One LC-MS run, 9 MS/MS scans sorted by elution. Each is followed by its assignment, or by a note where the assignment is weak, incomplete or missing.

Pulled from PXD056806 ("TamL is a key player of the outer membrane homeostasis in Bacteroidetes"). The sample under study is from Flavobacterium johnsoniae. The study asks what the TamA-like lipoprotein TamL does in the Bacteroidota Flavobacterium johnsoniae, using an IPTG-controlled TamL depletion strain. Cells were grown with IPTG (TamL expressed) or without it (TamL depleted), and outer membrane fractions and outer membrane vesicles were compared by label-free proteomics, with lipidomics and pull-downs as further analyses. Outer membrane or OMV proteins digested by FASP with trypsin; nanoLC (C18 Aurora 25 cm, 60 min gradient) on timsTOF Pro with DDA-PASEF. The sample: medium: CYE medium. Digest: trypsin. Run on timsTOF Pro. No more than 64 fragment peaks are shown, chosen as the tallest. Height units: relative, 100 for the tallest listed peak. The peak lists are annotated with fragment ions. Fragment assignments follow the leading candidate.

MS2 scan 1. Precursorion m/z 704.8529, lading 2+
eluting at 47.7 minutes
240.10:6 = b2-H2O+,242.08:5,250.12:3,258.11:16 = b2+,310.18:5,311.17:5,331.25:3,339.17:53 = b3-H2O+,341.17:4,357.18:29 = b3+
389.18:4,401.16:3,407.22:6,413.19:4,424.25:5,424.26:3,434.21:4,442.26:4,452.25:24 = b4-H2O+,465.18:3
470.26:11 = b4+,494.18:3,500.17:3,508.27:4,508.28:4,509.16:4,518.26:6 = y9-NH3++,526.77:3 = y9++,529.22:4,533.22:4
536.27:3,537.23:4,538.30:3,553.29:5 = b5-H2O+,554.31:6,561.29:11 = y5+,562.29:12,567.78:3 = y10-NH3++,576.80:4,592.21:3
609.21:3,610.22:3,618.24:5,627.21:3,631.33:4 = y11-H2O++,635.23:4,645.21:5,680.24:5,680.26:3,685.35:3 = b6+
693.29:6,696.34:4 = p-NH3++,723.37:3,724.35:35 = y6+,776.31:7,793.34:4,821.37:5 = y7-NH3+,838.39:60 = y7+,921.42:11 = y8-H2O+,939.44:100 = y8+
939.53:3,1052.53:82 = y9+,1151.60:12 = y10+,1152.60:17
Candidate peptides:
1) EQVITNYDDALK, confident, 99%
Mass error: +2.2 ppm
Organism: Flavobacterium johnsoniae

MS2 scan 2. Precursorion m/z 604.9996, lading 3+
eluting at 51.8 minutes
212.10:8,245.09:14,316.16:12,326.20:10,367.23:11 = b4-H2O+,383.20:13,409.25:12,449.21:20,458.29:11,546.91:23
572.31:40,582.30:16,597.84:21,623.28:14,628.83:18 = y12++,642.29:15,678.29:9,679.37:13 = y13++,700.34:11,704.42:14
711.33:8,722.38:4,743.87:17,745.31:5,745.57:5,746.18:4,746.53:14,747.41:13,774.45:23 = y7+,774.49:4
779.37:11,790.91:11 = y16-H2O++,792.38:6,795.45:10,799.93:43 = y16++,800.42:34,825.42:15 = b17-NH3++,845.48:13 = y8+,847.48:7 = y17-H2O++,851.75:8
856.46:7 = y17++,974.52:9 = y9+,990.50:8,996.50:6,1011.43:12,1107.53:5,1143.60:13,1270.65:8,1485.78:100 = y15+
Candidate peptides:
1) TLIGATNPAEAAEGTIRK, fairly confident, 90%
Mass error: +1.6 ppm
Organism: Flavobacterium johnsoniae

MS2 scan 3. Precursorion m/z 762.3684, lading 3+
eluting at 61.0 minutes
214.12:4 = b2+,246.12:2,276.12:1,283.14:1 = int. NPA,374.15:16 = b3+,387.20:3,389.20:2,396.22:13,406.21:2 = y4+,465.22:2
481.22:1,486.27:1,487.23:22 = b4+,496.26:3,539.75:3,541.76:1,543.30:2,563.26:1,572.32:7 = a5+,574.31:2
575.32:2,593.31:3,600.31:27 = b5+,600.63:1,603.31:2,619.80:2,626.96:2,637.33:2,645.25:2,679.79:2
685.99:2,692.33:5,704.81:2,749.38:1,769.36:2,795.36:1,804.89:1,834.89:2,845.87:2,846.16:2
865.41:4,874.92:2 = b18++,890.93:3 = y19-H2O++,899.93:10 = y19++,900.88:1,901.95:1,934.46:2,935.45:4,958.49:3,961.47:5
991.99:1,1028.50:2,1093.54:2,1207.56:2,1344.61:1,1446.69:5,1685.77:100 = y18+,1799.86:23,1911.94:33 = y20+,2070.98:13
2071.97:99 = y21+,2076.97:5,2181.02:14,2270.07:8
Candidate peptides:
1) NVC(+57.02)LIPSSAHGTNPASAAMAGMK, fairly confident, 90%
Mass error: +3.1 ppm
Organism: Flavobacterium johnsoniae

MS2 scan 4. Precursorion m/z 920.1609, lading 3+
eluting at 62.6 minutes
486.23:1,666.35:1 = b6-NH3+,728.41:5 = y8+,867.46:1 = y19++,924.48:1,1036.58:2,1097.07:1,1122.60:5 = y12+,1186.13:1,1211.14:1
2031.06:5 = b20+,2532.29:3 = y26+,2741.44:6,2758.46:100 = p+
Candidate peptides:
1) ILNLDNDKVNVNGGAVSLGHPLGASGAR, tentative, 60%
2) something else, tentative, 40%

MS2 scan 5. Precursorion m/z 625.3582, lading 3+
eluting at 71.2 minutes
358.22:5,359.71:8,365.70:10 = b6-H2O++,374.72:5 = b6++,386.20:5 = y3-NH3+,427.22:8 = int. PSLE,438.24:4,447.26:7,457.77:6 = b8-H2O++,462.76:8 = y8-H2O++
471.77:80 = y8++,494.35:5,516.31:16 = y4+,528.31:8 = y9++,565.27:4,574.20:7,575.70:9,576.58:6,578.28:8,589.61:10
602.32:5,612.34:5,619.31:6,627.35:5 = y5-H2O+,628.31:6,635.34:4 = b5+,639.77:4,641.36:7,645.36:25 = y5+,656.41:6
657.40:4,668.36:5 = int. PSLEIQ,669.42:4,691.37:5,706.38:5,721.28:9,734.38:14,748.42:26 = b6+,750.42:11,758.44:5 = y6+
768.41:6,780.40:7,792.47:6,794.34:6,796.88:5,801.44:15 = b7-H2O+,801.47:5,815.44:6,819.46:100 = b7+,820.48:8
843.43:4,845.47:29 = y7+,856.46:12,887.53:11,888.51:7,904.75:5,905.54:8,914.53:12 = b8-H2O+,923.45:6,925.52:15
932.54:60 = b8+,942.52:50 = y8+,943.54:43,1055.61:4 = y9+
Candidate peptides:
1) LKEYTIAIPSLEIQQK, confident, 99%
Mass error: -1.8 ppm
Organism: Flavobacterium johnsoniae

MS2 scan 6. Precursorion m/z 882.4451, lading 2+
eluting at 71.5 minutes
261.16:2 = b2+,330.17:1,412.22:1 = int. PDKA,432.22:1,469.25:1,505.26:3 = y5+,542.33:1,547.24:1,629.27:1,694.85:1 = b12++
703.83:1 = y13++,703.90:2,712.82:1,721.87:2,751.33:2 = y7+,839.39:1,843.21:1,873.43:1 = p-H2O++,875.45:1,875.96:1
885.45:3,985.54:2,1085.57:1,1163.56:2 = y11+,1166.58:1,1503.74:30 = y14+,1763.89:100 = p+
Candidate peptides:
1) FLPDKAIDLMDEAASK, fairly confident, 90%
Mass error: -3.1 ppm
Organism: Flavobacterium johnsoniae

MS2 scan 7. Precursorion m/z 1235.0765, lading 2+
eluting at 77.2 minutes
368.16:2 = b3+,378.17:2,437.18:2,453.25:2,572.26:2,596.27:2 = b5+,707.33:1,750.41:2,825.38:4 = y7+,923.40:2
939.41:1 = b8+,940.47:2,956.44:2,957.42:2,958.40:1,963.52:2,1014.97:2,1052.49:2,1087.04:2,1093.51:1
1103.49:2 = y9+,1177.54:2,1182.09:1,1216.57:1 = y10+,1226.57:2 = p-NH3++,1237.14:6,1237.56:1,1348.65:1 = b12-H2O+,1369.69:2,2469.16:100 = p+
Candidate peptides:
1) GYFIDQSQSLNLFMQDANYSK, fairly confident, 90%
Mass error: +2.7 ppm

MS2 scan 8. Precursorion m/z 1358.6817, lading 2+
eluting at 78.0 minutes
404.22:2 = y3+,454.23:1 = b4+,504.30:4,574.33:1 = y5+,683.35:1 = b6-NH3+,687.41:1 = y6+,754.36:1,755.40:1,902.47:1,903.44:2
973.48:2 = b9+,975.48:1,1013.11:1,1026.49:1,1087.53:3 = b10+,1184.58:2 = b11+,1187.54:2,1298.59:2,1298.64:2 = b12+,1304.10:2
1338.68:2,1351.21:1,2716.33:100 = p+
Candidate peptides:
1) ENPIVFAMANPNPEIDYNLAVQTR, fairly confident, 90%
Mass error: +6.0 ppm
Organism: Flavobacterium johnsoniae

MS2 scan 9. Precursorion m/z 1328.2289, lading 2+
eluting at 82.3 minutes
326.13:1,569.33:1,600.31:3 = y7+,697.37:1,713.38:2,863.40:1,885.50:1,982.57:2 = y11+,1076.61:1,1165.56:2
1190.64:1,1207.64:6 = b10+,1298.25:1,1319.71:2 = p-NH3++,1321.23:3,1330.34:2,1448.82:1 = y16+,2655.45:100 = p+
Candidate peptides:
1) LLYDNLNFTLPQAGIVGIIGPNGAGK, tentative, 60%
2) something else, tentative, 40%